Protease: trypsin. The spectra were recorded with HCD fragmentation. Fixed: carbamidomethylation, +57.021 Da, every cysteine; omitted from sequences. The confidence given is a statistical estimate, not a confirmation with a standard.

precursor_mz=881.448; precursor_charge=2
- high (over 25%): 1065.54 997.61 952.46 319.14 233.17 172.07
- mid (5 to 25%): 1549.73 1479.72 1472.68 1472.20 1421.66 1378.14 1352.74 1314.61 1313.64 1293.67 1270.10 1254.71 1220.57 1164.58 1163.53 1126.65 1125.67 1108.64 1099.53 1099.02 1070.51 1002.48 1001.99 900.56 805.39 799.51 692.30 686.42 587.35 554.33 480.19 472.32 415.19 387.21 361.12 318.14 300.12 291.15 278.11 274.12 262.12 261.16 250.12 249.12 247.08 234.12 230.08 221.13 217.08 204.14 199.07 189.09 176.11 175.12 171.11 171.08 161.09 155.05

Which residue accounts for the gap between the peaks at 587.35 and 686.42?
Taking the difference yields 99.07, in agreement with valine (V), residue mass 99.07.

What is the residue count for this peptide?
15 residues.

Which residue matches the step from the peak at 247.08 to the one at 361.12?
The gap is 114.04, which matches asparagine (N), residue mass 114.04.

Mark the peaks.
ion	m/z
y9	997.61
y10	1125.67
y11	1254.71
b3	361.12
y1	175.12
y10-NH3	1108.64
y4	472.32
b2	247.08
y5	587.35
y7	799.51
y6	686.42
y10-H2O²⁺	554.33
y8	900.56

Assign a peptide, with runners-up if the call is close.
MDNFEQPTLVDILAR
ID confidence: 99%